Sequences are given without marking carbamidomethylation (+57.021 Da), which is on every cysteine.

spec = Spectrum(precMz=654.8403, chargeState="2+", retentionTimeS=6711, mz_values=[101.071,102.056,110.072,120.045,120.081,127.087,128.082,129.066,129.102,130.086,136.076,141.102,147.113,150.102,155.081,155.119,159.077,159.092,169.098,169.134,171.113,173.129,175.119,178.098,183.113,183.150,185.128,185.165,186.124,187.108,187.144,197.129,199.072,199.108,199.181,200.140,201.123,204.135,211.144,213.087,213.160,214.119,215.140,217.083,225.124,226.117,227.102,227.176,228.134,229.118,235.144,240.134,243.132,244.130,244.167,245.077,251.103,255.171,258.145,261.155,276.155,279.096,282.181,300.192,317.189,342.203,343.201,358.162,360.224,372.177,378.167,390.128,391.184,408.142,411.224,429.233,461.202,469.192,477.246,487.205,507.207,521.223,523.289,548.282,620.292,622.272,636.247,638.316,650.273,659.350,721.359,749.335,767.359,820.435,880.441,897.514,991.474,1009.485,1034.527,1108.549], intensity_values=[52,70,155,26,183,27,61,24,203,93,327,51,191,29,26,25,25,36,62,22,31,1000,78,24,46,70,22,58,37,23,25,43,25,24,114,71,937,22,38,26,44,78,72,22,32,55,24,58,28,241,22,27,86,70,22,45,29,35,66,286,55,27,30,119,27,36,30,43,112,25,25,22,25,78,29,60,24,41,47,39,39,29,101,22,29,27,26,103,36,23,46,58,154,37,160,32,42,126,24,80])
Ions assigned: 147.113 y(1)+, 261.155 y(2)+, 360.224 y(3)+, 523.289 y(4)+, 638.316 y(5)+, 767.359 y(6)+, 880.441 y(7)+, 1009.485 y(8)+, 1108.549 y(9)+, 201.123 b(2)+, 300.192 b(3)+, 429.233 b(4)+, 129.102 y(1)-H2O+, 130.086 y(1)-NH3+, 244.130 y(2)-NH3+, 343.201 y(3)-NH3+, 991.474 y(8)-H2O+, 183.113 b(2)-H2O+, 282.181 b(3)-H2O+, 411.224 b(4)-H2O+, 173.129 a(2)+, 185.165 int. LV-CO, 186.124 int. VN-CO, 213.160 int. LV, 214.119 int. VN, 215.140 int. EI-CO, 217.083 int. ED-CO, 225.124 int. EI-H2O, 229.118 int. VE, 243.132 int. EI, 245.077 int. ED, 251.103 int. DY-CO, 279.096 int. DY, 342.203 int. LVE, 358.162 int. IED, 372.177 int. EIE, 378.167 int. DYV, 390.128 int. EDY-H2O, 408.142 int. EDY, 487.205 int. EIED, 507.207 int. EDYV, 521.223 int. IEDY, 102.056 Imm-E, 136.076 Imm-Y
Sequence: SLVEIEDYVNK (0.99)
Mods: none
Error: +3.9 ppm
Bond coverage: 9 of 10
Protein: Eukaryotic translation initiation factor 3 subunit C (eif-3.C, O02328)
Taxon: Caenorhabditis elegans
Neutral mass: 1307.666 Da

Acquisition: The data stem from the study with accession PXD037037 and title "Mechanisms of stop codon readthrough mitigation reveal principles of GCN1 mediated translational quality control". Organisms in this study: Caenorhabditis elegans and Homo sapiens. Digestion protease: trypsin. Instrument = Q Exactive HF; fragmentation = HCD.